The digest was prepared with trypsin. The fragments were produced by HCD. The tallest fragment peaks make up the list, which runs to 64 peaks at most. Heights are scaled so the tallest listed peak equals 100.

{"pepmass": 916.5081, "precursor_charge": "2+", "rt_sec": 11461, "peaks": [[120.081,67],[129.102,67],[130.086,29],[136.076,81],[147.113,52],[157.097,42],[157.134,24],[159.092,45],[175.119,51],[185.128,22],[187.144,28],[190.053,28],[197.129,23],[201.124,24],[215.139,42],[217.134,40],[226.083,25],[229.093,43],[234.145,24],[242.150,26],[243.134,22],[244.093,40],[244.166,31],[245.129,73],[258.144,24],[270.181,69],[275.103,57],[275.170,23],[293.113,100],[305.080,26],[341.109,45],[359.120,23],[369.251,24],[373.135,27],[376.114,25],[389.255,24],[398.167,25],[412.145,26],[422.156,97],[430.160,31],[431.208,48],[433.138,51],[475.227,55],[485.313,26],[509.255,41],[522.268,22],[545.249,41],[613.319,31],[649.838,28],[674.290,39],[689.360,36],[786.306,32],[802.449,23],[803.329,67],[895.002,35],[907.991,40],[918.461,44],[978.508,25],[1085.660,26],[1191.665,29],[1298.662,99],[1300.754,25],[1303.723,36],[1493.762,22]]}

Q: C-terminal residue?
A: It is lysine (K).

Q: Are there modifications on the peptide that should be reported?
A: Yes. Modification entry: carbamylation on the N-terminus.

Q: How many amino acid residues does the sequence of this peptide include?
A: It contains 16 residues.

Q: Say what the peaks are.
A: 147.113 = y1 +K | 234.145 = y2 +S | 509.255 = y5 +STS | 978.508 = y9 | 157.097 = b1 +[Carbamyl]-I | 270.181 = b2 +I | 369.251 = b3 +V | 613.319 = b5 +DE | 130.086 = y1-NH3 | 129.102 = a1 | 907.991 = parent-NH3 2+

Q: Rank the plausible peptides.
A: [Carbamyl]-IIVDELKQEVISTSSK
Posterior probability: 90%